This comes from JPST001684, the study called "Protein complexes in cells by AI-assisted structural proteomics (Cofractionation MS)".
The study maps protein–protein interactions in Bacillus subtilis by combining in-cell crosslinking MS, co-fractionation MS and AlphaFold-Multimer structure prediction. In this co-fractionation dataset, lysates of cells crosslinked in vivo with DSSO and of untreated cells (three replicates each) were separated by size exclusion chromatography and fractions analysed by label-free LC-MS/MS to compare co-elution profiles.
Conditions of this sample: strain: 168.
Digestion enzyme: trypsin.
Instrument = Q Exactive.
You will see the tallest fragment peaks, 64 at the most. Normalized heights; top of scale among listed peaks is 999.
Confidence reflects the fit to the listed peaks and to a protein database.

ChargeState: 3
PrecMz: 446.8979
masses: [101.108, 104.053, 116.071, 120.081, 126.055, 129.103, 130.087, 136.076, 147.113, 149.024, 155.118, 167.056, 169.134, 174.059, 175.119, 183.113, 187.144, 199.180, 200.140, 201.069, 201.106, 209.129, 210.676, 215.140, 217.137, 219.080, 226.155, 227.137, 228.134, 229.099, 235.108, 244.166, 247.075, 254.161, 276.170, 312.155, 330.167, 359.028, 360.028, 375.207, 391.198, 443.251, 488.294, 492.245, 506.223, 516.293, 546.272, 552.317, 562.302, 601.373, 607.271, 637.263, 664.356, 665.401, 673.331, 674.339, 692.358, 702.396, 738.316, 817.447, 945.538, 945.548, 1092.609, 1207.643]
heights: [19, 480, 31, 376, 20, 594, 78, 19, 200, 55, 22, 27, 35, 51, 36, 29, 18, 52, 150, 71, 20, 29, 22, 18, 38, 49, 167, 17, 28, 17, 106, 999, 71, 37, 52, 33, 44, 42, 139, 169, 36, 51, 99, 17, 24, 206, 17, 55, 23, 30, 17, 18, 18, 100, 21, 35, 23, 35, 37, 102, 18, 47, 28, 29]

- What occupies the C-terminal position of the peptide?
  K, that is, lysine.

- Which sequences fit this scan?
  {"MDFKDTLLMPK": "high, 99%"}

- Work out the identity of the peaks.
  y1 +K at 147.113, y2 +P at 244.166, y3 +M at 375.207, y4 +L at 488.294, y5 +L at 601.373, y7 +DT at 817.447, y8 +K at 945.548, y9 +F at 1092.609, y10 +D at 1207.643, b2 +MD at 247.075, b5 +FKD at 637.263, b6 +T at 738.316, y1-H2O at 129.103, y1-NH3 at 130.087, y2-H2O at 226.155, y2-NH3 at 227.137, a2 at 219.080, int(TL-CO) at 187.144, int(MP-CO) at 201.106, int(TL) at 215.140, int(MP) at 229.099, int(FK) at 276.170, int(DTL-H2O) at 312.155, int(DTL) at 330.167, int(DFK) at 391.198, int(DTLL) at 443.251, int(FKDT) at 492.245, int(DFKD) at 506.223, Imm-K at 101.108, Imm-M at 104.053, Imm-F at 120.081

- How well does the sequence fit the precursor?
  Taking 446.8981 as the calculated m/z, the error equals -0.3 ppm.

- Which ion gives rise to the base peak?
  At m/z 244.166 the ion is y2, which denotes the last 2 residues (PK), charge 1+.

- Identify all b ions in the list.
  b2, b5 and b6.